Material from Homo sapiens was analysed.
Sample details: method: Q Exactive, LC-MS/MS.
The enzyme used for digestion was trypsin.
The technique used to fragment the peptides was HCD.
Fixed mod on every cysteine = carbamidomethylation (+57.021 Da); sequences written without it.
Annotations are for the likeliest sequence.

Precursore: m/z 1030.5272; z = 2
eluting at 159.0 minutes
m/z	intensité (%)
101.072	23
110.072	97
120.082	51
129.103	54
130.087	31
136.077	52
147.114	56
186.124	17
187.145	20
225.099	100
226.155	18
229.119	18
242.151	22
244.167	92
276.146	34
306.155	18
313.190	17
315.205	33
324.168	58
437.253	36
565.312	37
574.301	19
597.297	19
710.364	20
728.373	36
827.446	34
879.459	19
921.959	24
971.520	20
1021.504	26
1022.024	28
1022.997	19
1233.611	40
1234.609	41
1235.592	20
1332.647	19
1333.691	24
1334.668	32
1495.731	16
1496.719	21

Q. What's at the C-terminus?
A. K, that is, lysine.

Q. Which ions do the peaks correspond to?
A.
225.10  b(2)
110.07  imm. H
244.17  y(2)
324.17  b(3)
147.11  y(1)
129.10  y(1)-H2O
136.08  imm. Y
1234.61  y(12) 13C
1233.61  y(12)
565.31  b(5)
437.25  b(4)
728.37  b(6)
827.45  b(7)
315.21  y(3)
130.09  y(1)-NH3
101.07  imm. Q
242.15  int. LQ
710.36  b(6)-H2O
574.30  y(5)
226.16  y(2)-H2O
306.16  b(3)-H2O
229.12  int. VE
313.19  int. VGGV
1495.73  y(14)

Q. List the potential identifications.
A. HSVLQYVGGVMSVEMQAPK (99%)